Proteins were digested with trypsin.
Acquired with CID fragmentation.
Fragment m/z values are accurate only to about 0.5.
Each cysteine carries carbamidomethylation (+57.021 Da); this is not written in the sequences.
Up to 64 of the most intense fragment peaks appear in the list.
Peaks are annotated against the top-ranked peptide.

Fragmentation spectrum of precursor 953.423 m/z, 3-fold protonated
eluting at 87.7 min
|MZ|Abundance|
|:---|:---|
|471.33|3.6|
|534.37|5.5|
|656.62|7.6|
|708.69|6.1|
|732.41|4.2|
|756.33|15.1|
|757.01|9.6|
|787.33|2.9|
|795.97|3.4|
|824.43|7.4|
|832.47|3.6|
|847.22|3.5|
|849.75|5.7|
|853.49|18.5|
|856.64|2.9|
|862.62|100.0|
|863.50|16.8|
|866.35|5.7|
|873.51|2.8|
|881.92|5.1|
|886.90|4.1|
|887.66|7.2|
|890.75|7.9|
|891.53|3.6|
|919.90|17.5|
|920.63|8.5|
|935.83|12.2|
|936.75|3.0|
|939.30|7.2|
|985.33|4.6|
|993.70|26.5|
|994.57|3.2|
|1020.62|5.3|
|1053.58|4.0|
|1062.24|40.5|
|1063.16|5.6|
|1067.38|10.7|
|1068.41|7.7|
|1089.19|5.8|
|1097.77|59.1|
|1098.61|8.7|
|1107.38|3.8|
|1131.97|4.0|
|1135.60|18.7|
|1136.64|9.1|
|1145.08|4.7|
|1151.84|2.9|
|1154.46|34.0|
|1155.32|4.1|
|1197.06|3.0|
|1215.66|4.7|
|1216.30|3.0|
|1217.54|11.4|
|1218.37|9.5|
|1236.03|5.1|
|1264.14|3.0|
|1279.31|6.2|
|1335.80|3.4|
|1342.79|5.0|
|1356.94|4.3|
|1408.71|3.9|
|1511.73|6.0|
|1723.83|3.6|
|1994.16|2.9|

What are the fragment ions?
ion	m/z
y6	866.35
y12	1511.73
y12^2	756.33
y14 +PD	1723.83
y14^2	862.62
y16^2 +FD	993.70
y17^2 +H	1062.24
y18^2 +A	1097.77
y19^2 +I	1154.46
y21^2 +SY	1279.31
y22^2 +L	1335.80
b8	873.51
b9 +F	1020.62
b10 +D	1135.60
b23^2	1342.79
y19-H2O^2	1145.08
b5-H2O	534.37
b16-H2O^2	886.90
y14-H2O^2 or y21^3	853.49
y15^2 or y23^3	919.90
b10 13C	1136.64

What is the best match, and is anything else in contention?
TSLSYIAHFDPDAENESDENRYER
Chance of being right: 99%